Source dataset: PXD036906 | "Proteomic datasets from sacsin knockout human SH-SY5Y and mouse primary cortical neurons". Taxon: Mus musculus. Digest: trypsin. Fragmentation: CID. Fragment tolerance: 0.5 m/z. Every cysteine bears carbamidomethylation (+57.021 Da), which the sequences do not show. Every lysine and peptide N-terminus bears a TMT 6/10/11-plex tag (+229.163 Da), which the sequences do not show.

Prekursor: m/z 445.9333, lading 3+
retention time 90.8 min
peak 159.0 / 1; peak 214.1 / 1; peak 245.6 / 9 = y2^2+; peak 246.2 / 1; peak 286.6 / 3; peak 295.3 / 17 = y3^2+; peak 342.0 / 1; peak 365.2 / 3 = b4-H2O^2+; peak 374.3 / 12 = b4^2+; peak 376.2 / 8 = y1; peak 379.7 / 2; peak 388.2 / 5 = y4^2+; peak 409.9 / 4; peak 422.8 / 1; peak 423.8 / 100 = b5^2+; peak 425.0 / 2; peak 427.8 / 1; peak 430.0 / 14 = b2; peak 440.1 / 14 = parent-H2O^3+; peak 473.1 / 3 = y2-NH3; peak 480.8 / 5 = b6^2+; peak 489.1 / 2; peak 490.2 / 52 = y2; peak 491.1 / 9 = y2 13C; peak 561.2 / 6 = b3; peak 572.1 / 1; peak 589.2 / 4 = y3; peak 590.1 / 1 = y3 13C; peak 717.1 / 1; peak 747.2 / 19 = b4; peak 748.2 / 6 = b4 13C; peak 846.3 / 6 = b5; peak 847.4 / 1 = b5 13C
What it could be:
* SLMWVNK: very high, 99%
Mods: only the fixed ones; Elemental formula: C56[13C]8H104N12[15N]2O14S; Theoretical neutral mass: 1334.7786 Da; Matched intensity: 93%; Bonds covered: 5 of 6; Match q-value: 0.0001; Precursor neutral mass: 1334.778 Da; Order not fixed by the main ion series: S1-L2